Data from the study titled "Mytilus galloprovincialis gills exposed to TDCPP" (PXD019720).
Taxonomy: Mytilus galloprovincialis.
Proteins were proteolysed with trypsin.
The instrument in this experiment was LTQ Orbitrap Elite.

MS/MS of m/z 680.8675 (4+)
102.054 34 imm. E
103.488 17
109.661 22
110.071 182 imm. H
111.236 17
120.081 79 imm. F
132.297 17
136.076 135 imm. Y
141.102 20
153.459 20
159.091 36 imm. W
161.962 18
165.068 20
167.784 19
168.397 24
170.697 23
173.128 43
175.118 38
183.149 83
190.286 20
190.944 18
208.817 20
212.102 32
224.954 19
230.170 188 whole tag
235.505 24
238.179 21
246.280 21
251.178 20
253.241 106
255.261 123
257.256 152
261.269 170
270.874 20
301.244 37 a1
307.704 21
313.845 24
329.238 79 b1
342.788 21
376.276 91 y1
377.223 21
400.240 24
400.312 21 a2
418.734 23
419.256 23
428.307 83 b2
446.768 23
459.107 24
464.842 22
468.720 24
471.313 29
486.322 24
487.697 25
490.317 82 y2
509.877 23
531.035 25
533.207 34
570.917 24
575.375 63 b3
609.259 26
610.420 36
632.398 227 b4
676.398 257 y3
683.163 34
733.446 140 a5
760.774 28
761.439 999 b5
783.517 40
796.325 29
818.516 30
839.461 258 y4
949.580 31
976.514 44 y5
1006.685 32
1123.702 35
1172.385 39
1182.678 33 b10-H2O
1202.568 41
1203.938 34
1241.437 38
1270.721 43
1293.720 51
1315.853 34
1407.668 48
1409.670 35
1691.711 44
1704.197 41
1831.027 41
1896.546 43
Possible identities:
  [TMT6plex]-VVFGEPIAASLGTDGTHYWNK[TMT6plex] | 99%
PTMs: a TMT 6/10/11-plex tag on the N-terminus and a TMT 6/10/11-plex tag on K21; Theoretical neutral mass: 2719.4375 Da; Cleavages seen: 10 of 20